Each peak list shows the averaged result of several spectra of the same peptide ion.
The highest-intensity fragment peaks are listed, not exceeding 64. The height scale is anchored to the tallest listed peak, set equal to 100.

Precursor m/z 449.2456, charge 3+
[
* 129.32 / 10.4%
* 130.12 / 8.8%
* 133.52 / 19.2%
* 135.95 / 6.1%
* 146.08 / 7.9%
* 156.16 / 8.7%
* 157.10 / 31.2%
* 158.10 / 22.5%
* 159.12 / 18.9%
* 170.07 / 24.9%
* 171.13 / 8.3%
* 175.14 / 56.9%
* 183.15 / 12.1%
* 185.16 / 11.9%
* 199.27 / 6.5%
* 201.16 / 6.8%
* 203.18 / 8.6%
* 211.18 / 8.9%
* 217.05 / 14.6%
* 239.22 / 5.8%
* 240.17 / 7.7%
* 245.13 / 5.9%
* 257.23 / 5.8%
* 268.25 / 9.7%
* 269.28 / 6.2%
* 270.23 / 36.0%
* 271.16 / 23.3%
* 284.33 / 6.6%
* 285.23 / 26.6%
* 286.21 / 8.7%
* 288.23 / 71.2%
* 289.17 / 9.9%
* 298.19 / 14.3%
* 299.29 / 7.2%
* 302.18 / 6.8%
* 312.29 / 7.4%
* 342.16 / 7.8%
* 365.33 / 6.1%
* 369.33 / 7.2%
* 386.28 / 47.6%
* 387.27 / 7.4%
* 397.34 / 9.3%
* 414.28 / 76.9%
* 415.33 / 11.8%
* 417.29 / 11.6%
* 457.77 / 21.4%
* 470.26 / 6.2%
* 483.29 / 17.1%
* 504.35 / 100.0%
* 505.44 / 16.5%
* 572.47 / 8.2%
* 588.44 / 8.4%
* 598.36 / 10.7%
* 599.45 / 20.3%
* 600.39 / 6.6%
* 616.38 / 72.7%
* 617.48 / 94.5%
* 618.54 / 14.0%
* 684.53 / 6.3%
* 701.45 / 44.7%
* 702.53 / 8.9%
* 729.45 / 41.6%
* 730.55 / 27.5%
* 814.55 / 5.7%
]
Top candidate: RQEW[+15.9949]LLSELR
Estimated probability: 0.99
Other contenders: none close
Theoretical neutral mass: 1344.7150 Da
Source protein: Phosphoenolpyruvate carboxylase 1 (PEP1, P04711)
Taxon: Zea mays
What each peak is:
m/z 175.14: y1
m/z 288.23: y2
m/z 417.29: y3
m/z 504.35: y4
m/z 617.48: y5
m/z 285.23: b2
m/z 414.28: b3
m/z 616.38: b4
m/z 729.45: b5
m/z 365.33: b5++
m/z 157.10: y1-H2O
m/z 270.23: y2-H2O
m/z 268.25: b2-NH3
m/z 598.36: b4-H2O
m/z 257.23: a2
m/z 386.28: a3
m/z 599.45: y5-H2O or b4-NH3
m/z 415.33: b3 13C
m/z 505.44: y4 13C
m/z 618.54: y5 13C

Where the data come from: Organism(s): Zea mays. Fragmentation was done with HCD. MS2 resolution: low (0.5 m/z tolerance).